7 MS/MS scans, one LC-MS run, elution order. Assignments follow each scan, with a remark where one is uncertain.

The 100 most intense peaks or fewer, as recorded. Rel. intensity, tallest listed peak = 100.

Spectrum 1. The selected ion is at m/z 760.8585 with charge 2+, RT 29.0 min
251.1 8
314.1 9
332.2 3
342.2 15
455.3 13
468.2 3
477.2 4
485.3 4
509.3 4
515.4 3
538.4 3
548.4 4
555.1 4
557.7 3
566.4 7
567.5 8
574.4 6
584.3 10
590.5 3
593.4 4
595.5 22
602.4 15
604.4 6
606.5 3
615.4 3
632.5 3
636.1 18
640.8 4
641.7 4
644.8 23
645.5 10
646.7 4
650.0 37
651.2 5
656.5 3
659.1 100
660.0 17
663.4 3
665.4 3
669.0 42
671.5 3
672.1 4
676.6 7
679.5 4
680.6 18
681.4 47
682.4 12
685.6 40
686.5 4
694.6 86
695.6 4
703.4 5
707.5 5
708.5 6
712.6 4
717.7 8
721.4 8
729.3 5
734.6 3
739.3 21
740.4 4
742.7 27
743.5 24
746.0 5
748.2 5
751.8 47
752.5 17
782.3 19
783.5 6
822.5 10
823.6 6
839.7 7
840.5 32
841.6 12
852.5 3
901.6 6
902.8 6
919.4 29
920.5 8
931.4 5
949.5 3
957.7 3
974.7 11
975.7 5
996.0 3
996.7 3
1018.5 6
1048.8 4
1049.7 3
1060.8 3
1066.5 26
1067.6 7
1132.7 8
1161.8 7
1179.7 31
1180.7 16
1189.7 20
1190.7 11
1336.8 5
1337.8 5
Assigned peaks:
342.2 → y(3)
455.3 → y(4)
584.3 → y(5)
681.4 → y(6)
782.3 → y(7)
919.4 → y(8)
1018.5 → y(9)
1189.7 → y(12)
595.5 → y(12) 2+
1336.8 → y(13)
669.0 → y(13) 2+
332.2 → b(3)
602.4 → b(7)
840.5 → b(9)
1066.5 → b(11)
1179.7 → b(12)
659.1 → b(13) 2+
694.6 → b(14) 2+
663.4 → y(6)-H2O
314.1 → b(3)-H2O
485.3 → b(6)-H2O
721.4 → b(8)-H2O
822.5 → b(9)-H2O
650.0 → b(13)-H2O 2+
685.6 → b(14)-H2O 2+
574.4 → a(7)
751.8 → p-H2O 2+
682.4 → y(6) 13C
783.5 → y(7) 13C
823.6 → b(9)-H2O 13C
841.6 → b(9) 13C
920.5 → y(8) 13C
1067.6 → b(11) 13C
1180.7 → b(12) 13C
1190.7 → y(12) 13C
1337.8 → y(13) 13C
ID: SPFGGGVHTPELHAD (confident)
Molecular formula: C67H97N19O22
Peptide ends: one end was not made by the enzyme

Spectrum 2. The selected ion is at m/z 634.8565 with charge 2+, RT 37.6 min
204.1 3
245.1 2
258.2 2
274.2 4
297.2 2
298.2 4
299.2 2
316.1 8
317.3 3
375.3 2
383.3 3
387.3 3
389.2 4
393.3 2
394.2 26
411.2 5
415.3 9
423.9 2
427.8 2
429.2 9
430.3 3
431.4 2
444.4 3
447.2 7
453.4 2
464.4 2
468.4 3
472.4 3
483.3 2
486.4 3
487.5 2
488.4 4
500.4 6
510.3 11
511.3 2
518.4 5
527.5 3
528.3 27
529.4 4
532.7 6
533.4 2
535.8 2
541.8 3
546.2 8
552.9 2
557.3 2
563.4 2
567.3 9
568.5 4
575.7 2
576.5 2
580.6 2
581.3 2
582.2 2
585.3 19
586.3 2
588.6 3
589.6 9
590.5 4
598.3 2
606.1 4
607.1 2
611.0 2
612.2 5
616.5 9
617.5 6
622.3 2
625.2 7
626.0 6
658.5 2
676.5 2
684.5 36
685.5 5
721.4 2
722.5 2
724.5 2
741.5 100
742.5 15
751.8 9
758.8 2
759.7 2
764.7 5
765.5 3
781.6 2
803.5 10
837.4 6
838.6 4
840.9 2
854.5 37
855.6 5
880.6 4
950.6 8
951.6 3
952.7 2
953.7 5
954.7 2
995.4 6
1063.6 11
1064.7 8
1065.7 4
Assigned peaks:
274.2 → y(2)
389.2 → y(3)
488.4 → y(4)
684.5 → y(6)
741.5 → y(7)
854.5 → y(8)
953.7 → y(9)
316.1 → b(3)
415.3 → b(4)
528.3 → b(5)
585.3 → b(6)
781.6 → b(8)
880.6 → b(9)
298.2 → b(3)-H2O
510.3 → b(5)-H2O
567.3 → b(6)-H2O
387.3 → a(4)
500.4 → a(5)
529.4 → b(5) 13C
586.3 → b(6) 13C
685.5 → y(6) 13C
742.5 → y(7) 13C
855.6 → y(8) 13C
954.7 → y(9) 13C
ID: VSQ(deam)VLGPVVDVR (probable)
Molecular formula: C56H97N15O18

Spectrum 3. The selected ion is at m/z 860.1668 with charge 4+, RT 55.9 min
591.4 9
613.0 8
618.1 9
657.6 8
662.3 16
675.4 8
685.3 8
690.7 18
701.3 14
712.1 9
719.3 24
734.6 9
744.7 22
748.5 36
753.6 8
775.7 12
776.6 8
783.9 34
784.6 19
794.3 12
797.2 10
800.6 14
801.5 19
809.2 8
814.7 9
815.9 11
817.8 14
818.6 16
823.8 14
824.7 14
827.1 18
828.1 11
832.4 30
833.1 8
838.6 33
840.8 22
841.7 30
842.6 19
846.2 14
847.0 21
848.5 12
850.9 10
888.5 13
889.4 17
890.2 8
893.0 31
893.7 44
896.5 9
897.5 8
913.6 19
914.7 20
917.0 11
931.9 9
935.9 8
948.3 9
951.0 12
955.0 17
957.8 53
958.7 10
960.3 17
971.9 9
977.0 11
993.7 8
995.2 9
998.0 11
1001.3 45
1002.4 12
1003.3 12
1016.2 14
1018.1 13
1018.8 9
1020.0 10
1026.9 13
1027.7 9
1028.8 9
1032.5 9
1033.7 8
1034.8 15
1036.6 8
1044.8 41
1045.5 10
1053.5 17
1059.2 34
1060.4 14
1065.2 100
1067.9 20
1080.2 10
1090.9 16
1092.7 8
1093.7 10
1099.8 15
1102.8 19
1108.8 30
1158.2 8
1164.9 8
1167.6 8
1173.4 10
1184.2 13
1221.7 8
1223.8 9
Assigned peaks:
591.4 → y(5)
832.4 → y(7)
748.5 → y(12) 2+
783.9 → y(13) 2+
893.0 → y(15) 2+
957.8 → y(16) 2+
1001.3 → y(17) 2+
1044.8 → y(18) 2+
1080.2 → y(19) 2+
1108.8 → y(20) 2+
1065.2 → y(28) 3+
675.4 → b(12) 2+
827.1 → b(15) 2+
935.9 → b(17) 2+
753.6 → b(14)-H2O 2+
ID: MISDLKSMWEGASSEAFADQYEQLKPSFIK picked at isotope +1 (confident)
Molecular formula: C154H234N36O49S2

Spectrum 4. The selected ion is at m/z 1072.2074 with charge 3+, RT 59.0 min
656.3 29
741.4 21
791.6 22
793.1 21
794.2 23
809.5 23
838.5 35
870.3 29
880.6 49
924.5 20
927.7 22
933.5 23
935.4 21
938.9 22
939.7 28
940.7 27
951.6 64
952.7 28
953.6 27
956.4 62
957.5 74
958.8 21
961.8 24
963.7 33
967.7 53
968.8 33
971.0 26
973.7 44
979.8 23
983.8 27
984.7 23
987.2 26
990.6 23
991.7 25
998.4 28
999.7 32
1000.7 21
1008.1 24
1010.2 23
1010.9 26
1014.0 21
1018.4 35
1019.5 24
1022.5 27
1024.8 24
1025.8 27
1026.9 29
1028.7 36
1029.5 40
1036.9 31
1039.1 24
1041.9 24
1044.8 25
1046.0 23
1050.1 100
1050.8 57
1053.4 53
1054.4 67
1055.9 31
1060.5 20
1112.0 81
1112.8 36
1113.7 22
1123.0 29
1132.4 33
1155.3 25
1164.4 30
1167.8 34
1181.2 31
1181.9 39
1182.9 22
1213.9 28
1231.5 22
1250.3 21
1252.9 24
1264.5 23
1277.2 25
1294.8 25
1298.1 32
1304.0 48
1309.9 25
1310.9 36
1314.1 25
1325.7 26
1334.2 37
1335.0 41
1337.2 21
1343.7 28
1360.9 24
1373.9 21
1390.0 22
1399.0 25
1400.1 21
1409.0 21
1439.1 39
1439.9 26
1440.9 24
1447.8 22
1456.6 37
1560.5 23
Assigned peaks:
838.5 → y(7)
967.7 → y(8)
1181.9 → y(10)
1252.9 → y(11)
1309.9 → y(12)
1439.1 → y(13)
870.3 → y(16) 2+
1026.9 → y(19) 2+
1112.0 → y(21) 2+
1334.2 → y(25) 2+
1343.7 → b(26) 2+
968.8 → y(8) 13C
1182.9 → y(10) 13C
1439.9 → y(13) 13C
ID: DM(ox)ASKNSQDGISLIQTAEGALTETHAILQR (confident)
Molecular formula: C133H224N40O50S
Peptide ends: one end was not made by the enzyme

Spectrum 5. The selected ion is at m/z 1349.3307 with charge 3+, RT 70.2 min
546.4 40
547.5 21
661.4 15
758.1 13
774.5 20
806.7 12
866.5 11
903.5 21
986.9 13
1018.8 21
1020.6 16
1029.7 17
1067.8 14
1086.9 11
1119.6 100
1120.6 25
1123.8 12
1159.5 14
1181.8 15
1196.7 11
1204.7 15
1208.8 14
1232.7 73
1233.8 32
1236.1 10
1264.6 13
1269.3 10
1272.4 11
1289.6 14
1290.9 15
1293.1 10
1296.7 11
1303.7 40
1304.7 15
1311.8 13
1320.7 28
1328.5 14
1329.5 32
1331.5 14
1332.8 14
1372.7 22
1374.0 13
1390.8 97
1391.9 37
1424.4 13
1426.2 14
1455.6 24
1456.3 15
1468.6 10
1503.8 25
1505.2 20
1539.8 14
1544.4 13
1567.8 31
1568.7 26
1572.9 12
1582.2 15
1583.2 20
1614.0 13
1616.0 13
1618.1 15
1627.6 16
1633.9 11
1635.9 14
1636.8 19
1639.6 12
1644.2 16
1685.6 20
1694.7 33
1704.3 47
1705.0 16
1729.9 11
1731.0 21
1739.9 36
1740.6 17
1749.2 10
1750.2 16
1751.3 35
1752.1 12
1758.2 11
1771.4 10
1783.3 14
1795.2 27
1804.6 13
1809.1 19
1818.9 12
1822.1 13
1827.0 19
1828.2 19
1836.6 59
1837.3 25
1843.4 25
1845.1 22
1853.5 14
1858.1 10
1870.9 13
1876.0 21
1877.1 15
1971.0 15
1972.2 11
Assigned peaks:
546.4 → y(5)
661.4 → y(6)
774.5 → y(7)
903.5 → y(8)
1119.6 → y(10)
1232.7 → y(11)
1303.7 → y(12)
1390.8 → y(13)
1503.8 → y(14)
1876.0 → y(17)
1159.5 → y(21) 2+
1567.8 → y(29) 2+
1614.0 → b(16)
1272.4 → b(24) 2+
1636.8 → b(31) 2+
1729.9 → y(16)-H2O
1827.0 → b(35)-H2O 2+
1029.7 → b(20) 2+ or y(19)-H2O 2+
1971.0 → b(19) or y(18)-H2O
1120.6 → y(10) 13C
1233.8 → y(11) 13C
1304.7 → y(12) 13C
1391.9 → y(13) 13C
1877.1 → y(17) 13C
ID: ELVVQAGNTGTQDKATDLQ(deam)SIQDEISALTDEIDGISNR (unlikely) / ELVVQAGNTGTQ(deam)DKATDLQSIQDEISALTDEIDGISNR (unlikely) / ELVVQAGNTGTQDKATDLQSIQ(deam)DEISALTDEIDGISNR (unlikely)

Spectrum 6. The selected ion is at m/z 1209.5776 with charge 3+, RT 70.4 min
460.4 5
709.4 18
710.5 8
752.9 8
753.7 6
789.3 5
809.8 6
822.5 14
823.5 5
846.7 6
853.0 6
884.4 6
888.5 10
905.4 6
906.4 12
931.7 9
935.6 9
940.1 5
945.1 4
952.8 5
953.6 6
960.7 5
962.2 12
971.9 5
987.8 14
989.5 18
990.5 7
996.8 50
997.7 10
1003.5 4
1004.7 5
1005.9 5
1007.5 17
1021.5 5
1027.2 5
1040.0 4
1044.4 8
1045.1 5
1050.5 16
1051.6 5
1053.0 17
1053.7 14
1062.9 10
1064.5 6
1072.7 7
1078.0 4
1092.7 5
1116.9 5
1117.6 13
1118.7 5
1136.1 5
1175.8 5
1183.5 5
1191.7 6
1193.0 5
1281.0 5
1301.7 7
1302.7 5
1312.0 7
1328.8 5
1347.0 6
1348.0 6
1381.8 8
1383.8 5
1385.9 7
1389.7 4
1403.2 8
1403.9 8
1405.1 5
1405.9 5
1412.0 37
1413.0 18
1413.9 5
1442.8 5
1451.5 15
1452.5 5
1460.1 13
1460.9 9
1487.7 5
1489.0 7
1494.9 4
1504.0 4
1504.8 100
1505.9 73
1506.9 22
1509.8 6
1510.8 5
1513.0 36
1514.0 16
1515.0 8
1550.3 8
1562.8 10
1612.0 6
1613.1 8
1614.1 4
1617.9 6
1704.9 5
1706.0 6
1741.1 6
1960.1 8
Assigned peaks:
709.4 → y(6)
822.5 → y(7)
935.6 → y(8)
1050.5 → y(9)
1504.8 → y(13)
1617.9 → y(14)
1704.9 → y(15)
853.0 → y(15) 2+
1562.8 → y(29) 2+
989.5 → b(10)
1381.8 → b(14)
1509.8 → b(15)
905.4 → b(18) 2+
962.2 → b(19) 2+
1403.2 → b(27) 2+
1460.1 → b(28) 2+
1389.7 → y(12)-H2O
996.8 → b(20)-H2O 2+
1053.0 → b(21)-H2O 2+
1117.6 → y(31)-H2O 3+ or y(31)-NH3 3+
710.5 → y(6) 13C
823.5 → y(7) 13C
990.5 → b(10) 13C
1051.6 → y(9) 13C
1505.9 → y(13) 13C
1510.8 → b(15) 13C
1706.0 → y(15) 13C
ID: SATDEMALGIIHAAQDQGLSIPEDLDIIGFDNTR (probable)
Molecular formula: C155H248N42O56S
Peptide ends: one end was not made by the enzyme

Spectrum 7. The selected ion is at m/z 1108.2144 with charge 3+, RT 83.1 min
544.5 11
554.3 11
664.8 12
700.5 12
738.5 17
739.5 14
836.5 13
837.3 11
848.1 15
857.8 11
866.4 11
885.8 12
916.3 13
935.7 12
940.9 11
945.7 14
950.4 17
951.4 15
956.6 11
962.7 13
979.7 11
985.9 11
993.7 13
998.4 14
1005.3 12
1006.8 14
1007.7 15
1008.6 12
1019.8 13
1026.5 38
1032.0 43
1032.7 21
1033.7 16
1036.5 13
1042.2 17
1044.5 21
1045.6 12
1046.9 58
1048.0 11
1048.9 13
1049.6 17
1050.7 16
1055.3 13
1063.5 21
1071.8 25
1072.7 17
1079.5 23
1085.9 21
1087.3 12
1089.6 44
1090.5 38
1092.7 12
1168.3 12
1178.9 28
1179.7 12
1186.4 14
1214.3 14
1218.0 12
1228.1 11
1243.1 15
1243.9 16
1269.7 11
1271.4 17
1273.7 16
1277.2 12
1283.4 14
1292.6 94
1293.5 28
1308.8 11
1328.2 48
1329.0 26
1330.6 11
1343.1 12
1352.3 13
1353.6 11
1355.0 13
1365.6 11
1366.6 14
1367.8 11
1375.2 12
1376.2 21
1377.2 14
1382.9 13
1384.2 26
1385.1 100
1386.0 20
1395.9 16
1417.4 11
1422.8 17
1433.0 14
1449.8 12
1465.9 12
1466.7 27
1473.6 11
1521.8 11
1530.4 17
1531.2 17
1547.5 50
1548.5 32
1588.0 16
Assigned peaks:
554.3 → y(4)
738.5 → y(6)
1422.8 → y(12)
1521.8 → y(13)
1547.5 → y(27) 2+
1032.0 → y(27) 3+
836.5 → b(15) 2+
1243.1 → b(22) 2+
1292.6 → b(23) 2+
1328.2 → b(24) 2+
1385.1 → b(25) 2+
1588.0 → b(28) 2+
950.4 → y(8) or b(17) 2+
ID: N(deam)IPTSKSEKVMVQLDEVDQNDLVAIYENE picked at isotope +1 (possible) / NIPTSKSEKVMVQ(deam)LDEVDQNDLVAIYENE picked at isotope +1 (unlikely) / NIPTSKSEKVMVQLDEVDQN(deam)DLVAIYENE picked at isotope +1 (unlikely) / NIPTSKSEKVMVQLDEVDQ(deam)NDLVAIYENE picked at isotope +1 (unlikely)

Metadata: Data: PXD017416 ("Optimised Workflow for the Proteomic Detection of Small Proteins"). Organism of origin: Bacillus subtilis subsp. subtilis str. 168. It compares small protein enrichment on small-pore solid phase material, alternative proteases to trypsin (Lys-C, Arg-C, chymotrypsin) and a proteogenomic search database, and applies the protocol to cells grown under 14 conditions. Sample conditions: strain: 168 trp+; material: cells (intracellular proteins); extract: Arg-C digest; method: LTQ Orbitrap Elite, CID. Cleaved with trypsin. How were the ions fragmented? By CID. Fragment tolerance: 0.5 m/z.